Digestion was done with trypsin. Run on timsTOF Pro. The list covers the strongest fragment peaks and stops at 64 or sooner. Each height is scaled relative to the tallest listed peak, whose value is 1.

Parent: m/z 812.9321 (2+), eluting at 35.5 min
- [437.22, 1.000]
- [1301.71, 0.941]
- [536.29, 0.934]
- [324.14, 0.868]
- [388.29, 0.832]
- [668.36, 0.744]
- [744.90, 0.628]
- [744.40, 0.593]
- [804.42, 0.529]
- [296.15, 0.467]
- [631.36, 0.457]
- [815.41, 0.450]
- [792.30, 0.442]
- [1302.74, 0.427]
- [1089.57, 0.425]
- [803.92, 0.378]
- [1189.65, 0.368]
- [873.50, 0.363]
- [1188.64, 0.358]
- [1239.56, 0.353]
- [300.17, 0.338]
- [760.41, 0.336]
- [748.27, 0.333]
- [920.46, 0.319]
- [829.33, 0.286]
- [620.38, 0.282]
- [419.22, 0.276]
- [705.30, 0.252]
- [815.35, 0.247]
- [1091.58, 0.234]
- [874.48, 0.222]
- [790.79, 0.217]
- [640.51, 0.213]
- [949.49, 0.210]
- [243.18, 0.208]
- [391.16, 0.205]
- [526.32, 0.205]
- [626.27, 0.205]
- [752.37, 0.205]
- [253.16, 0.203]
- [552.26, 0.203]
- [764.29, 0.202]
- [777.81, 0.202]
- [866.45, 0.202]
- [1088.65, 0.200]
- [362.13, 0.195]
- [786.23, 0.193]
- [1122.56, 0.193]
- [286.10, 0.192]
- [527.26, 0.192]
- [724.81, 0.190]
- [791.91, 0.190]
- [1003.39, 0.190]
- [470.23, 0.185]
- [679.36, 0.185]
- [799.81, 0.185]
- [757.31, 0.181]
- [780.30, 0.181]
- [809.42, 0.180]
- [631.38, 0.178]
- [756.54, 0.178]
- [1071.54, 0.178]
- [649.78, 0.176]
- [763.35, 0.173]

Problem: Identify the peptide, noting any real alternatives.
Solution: HWLVTDIEGADLKK - 0.99

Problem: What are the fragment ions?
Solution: 388.29 is y3 | 631.38 is y6 | 760.41 is y7 | 873.50 is y8 | 1089.57 is y10 | 1188.64 is y11 | 1301.71 is y12 | 744.40 is y13^2+ | 324.14 is b2 | 437.22 is b3 | 536.29 is b4 | 752.37 is b6 | 1122.56 is b10 | 1071.54 is y10-H2O | 419.22 is b3-H2O | 296.15 is a2 | 803.92 is parent-H2O^2+ | 804.42 is parent-NH3^2+ | 300.17 is int WL | 744.90 is y13^2+ M+1 | 1189.65 is y11 M+1

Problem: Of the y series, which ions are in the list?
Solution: y3, y6, y7, y8, y10, y11, y12 and y13.

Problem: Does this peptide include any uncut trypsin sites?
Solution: The count is 1, after K13.

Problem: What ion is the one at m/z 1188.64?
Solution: For m/z 1188.64, the assignment is y11: the last 11 residues (VTDIEGADLKK), charge 1+.